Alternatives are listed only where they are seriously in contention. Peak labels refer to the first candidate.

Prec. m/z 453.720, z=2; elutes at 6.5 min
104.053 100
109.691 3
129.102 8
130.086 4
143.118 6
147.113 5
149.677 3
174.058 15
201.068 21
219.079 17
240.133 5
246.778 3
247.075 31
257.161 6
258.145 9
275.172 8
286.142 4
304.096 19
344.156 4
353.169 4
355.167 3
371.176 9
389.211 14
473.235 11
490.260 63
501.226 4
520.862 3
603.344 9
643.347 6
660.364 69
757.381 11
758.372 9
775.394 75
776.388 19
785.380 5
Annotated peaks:
| m/z | ion |
|---|---|
| 147.113 | y1 |
| 275.172 | y2 |
| 389.211 | y3 |
| 490.260 | y4 |
| 603.344 | y5 |
| 660.364 | y6 |
| 775.394 | y7 |
| 247.075 | b2 |
| 304.096 | b3 |
| 129.102 | y1-H2O |
| 130.086 | y1-NH3 |
| 257.161 | y2-H2O |
| 258.145 | y2-NH3 |
| 473.235 | y4-NH3 |
| 643.347 | y6-NH3 |
| 757.381 | y7-H2O |
| 758.372 | y7-NH3 |
| 219.079 | a2 |
| 286.142 | int DGI |
| 344.156 | int TNQ |
| 104.053 | imm M |
Best match: MDGITNQK (confidence 99%)
Calculated monoisotopic mass: 905.4277 Da; Cleavages seen: 7 of 7; Protein match: Uncharacterized protein (CPZ25_008680, A0A4P9C9P0); Residues whose order the peaks leave open: none

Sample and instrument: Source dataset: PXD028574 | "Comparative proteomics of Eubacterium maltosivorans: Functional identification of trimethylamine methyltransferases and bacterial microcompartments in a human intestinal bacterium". Sample from Eubacterium maltosivorans. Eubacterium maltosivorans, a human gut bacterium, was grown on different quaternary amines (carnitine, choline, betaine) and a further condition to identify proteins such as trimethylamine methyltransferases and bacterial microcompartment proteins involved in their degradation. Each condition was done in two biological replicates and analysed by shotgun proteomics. Sample conditions: material: cells; medium: basal medium with 2.5 g/L peptone and 2.5 g/L yeast extract; time: late exponential phase. Proteins were cut into peptides with trypsin. Spectra were acquired by HCD fragmentation; the instrument was Orbitrap Exploris 480.